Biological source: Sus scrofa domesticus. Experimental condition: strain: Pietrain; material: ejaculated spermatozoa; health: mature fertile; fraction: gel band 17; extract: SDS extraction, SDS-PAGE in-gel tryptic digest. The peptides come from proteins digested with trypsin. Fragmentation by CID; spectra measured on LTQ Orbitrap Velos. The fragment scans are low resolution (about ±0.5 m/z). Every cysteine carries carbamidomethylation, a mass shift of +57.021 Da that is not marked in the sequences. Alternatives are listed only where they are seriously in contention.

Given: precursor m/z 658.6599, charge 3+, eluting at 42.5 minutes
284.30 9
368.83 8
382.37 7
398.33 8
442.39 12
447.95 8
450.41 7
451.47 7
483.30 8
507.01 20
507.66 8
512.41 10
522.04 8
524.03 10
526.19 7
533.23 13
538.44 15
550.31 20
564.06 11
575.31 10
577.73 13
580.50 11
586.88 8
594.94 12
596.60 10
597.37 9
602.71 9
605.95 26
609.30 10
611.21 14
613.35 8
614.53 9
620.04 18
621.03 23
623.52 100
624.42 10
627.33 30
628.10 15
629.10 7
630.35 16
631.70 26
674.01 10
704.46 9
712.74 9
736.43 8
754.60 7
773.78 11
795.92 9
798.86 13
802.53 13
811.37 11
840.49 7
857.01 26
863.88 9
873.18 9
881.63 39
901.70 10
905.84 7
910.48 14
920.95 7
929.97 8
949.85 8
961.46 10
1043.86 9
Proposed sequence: no peptide assigned
Precursor neutral mass: 1972.958 Da